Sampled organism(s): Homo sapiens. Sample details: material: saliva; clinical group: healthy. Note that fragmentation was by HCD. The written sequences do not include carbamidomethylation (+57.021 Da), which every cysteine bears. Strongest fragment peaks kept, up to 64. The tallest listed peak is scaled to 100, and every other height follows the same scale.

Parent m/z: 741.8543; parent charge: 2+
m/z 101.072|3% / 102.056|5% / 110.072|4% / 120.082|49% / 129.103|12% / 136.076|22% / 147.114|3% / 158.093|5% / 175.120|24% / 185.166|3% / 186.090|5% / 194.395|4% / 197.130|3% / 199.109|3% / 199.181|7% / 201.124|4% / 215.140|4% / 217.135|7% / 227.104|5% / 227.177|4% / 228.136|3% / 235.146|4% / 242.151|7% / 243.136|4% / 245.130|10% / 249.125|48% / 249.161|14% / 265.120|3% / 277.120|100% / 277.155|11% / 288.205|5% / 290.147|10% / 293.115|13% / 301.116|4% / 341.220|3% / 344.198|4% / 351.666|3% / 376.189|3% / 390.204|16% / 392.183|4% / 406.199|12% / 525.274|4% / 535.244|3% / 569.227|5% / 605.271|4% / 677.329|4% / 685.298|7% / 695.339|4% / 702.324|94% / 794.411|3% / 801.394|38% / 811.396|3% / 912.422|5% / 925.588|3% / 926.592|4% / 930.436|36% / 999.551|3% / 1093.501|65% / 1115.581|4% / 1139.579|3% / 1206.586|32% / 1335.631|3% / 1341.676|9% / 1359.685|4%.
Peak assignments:
Imm-E	102.056
Imm-F	120.082
Imm-Y	136.076
y1-NH3	158.093
y1	175.120
VP internal	197.130
EI-CO internal	215.140
EI internal	243.136
a2	249.125
IY-CO internal	249.161
YE-CO internal	265.120
b2	277.120
IY internal	277.155
y2	290.147
YE internal	293.115
y5++	351.666
b3	390.204
YEV internal	392.183
EIY internal	406.199
EIYE internal	535.244
y4	605.271
y5-NH3	685.298
y5	702.324
y6	801.394
y7-H2O	912.422
y7	930.436
y8	1093.501
y9	1206.586
y10	1335.631
ID: FEIYEVPWEN(deam)R [99%]
Modified residues: deamidation on N10
Calculated monoisotopic mass: 1481.6827 Da
Share of listed intensity explained: 80%
Bonds covered: 9 of 10
Protein match: Cystatin-SN (CST1, P01037)
Location: 120-130
Species: Homo sapiens